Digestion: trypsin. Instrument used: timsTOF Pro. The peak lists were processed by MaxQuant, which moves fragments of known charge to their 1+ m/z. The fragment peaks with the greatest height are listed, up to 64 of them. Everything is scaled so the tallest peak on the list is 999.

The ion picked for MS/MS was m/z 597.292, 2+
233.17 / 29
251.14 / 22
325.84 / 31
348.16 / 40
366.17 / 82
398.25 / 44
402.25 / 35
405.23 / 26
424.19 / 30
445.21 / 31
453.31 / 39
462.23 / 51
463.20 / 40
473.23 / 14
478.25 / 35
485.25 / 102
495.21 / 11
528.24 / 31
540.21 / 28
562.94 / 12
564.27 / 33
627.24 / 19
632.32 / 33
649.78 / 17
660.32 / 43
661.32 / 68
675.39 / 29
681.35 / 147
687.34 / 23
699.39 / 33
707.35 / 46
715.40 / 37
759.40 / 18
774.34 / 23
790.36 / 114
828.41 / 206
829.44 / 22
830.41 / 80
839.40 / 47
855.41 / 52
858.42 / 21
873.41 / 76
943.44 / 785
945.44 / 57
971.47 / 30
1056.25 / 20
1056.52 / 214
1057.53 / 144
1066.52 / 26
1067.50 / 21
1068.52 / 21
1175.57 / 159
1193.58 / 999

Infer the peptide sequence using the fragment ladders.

Precursor record: m/z 597.292 | charge 2+ | neutral mass 1192.569 Da.

y series, read from the C-terminus, starting from water plus a proton (19.018):
y ion 405.23: +386.21 = an unassigned stretch
y ion 681.35: +276.12 = a mass that would fit E + F
y ion 828.41: +147.06 = F
y ion 943.44: +115.03 = D
y ion 1056.52: +113.08 = L/I
Delta (MH+ - last y): 137.06 = H

From the N-terminus, the b series, with one proton (1.007) as its origin:
b ion 366.17: +365.16 = an unassigned stretch
b ion 660.32: +294.15 = a mass that would fit F + F

From b 660.32, y 681.35 and the neutral mass: 147.09 = F
From b 660.32, y 405.23 and the neutral mass: 129.03 = E

Partial sequence: HLDFFE[386.21 Da]. L is written for L/I.

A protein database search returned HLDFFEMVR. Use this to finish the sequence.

MVR weighs 386.210, for the gap of 386.21.
Peptide mass: 1192.570 Da (calculated).

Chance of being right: 0.99
Peak identities: b3 = 366.17; y3 = 405.23; int. FFE = 424.19; a5 = 632.32; b5 = 660.32; y5 = 681.35; y6 = 828.41; y7 = 943.44; y8 = 1056.52; prec = 1193.58